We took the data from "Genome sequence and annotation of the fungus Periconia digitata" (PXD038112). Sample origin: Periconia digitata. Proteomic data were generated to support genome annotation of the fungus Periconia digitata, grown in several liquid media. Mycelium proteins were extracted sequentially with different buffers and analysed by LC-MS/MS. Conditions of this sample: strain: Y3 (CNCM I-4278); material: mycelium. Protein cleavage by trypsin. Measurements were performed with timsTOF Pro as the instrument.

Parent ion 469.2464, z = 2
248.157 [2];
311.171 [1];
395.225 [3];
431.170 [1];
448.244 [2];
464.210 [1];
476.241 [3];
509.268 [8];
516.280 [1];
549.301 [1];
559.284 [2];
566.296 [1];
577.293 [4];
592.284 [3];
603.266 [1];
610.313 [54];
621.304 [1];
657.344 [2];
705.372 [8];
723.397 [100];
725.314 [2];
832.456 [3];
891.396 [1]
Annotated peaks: 248.157 = y(2), 395.225 = y(3), 509.268 = y(4), 610.313 = y(5), 723.397 = y(6), 464.210 = int TNFT
Possible identities: {"DVITNFTK": "99%"}
PTMs: none | Elemental formula: C42H68N10O14 | Precursor error: -14.3 ppm | Explained intensity: 82% | Cleavages seen: 5 of 7 | Protein's organism: Periconia digitata | Observed mass: 936.478 Da